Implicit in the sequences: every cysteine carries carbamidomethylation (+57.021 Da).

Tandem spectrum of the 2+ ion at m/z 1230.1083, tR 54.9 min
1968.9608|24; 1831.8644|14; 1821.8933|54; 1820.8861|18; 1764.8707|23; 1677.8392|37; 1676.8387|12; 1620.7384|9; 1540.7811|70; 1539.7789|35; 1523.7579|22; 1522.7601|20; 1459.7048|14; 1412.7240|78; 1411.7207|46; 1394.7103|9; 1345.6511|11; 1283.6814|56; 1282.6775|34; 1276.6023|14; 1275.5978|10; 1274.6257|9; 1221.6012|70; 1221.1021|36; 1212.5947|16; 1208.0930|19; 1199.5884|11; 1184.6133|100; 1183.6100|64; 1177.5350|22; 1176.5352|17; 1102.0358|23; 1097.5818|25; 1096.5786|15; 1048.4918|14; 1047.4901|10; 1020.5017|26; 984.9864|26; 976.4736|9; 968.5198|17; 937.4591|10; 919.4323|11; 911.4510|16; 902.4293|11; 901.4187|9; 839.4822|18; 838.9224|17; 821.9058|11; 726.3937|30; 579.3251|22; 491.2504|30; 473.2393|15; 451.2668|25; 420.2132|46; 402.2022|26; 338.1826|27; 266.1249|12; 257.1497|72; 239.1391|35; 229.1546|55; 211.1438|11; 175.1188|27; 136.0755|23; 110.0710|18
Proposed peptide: no reliable match

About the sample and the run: This one is from Prevotella intermedia ATCC 25611 = DSM 20706. Sample details: strain: ATCC 25611. The sample was digested using trypsin. These spectra were measured on Orbitrap Fusion Lumos.